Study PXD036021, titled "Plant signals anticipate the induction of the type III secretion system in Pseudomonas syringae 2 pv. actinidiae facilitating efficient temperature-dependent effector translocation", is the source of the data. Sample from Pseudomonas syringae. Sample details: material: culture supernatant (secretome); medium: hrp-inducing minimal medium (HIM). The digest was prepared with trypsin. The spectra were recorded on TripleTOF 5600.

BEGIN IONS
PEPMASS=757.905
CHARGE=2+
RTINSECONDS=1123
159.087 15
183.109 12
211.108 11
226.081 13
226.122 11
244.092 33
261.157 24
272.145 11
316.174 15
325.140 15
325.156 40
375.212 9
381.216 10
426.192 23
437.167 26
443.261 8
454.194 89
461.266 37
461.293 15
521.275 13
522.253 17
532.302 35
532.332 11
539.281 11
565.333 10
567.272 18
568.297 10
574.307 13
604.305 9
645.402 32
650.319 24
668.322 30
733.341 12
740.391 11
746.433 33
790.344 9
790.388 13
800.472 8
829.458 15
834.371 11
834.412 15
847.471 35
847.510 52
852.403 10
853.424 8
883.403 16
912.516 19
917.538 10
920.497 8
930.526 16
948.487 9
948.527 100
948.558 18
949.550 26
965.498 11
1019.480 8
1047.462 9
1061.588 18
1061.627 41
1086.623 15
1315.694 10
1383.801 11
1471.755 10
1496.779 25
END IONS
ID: [Gln->pyro-Glu]-QVNELTTTLASLNK - 0.95
Elemental formula: C65H111N17O24; Share of listed intensity explained: 51%; Backbone bonds with an ion: 10 of 13; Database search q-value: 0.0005; Neutral mass: 1513.795 Da; Residues whose order the peaks leave open: Q1-V2, S11-L12, N13-K14
Assigned peaks:
- y2, 261.157
- y4, 461.266
- y5, 532.302
- y6, 645.402
- y7, 746.433
- y9, 948.527
- y10, 1061.627
- b2, 211.108
- b3, 325.156
- b4, 454.194
- b5, 567.272
- b6, 668.322
- y4-H2O, 443.261
- y9-H2O, 930.526
- b4-NH3, 437.167
- b6-H2O, 650.319
- b8-H2O, 852.403
- b9-H2O, 965.498
- a5, 539.281
- internal NE-H2O, 226.081
- internal NE, 244.092